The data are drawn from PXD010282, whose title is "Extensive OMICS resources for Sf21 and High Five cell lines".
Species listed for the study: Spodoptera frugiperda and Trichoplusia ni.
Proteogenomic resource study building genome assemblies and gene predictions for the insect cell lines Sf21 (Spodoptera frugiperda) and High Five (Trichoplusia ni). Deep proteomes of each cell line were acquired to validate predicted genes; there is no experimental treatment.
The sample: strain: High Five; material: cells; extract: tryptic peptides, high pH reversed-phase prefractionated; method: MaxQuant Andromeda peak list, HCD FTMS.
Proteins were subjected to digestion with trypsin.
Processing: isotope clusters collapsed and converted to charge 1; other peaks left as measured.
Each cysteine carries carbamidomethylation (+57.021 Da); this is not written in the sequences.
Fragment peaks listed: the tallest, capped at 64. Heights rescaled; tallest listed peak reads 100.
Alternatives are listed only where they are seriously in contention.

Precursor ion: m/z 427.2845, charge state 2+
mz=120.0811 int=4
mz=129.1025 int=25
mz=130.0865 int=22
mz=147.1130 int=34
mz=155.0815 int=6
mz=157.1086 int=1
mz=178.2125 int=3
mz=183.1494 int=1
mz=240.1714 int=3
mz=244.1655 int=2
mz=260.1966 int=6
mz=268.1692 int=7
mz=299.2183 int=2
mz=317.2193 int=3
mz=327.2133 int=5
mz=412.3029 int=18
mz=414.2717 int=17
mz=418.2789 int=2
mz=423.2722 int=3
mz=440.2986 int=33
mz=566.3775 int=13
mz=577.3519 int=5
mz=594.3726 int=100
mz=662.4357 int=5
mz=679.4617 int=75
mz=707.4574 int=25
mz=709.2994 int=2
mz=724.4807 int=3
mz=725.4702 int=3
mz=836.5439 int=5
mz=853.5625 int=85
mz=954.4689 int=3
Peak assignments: 147.1130 is y1 | 260.1966 is y2 | 317.2193 is y3 | 414.2717 is y4 | 327.2133 is b3 | 440.2986 is b4 | 594.3726 is b6 | 707.4574 is b7 | 129.1025 is y1-H2O | 130.0865 is y1-NH3 | 423.2722 is b4-NH3 | 577.3519 is b6-NH3 | 299.2183 is a3 | 412.3029 is a4 | 566.3775 is a6 | 679.4617 is a7 | 418.2789 is prec-H2O^2+ | 853.5625 is prec | 155.0815 is int(PG)
Proposed peptide: RGIIPGIK, almost certain
Formula: C39H72N12O9
Calculated monoisotopic mass: 852.5545 Da
Precursor mass error: -0.1 ppm
Intensity explained: 92%
Bonds covered: 5 of 7
Neutral mass: 852.554 Da
Stretches of unproven order: R1-I3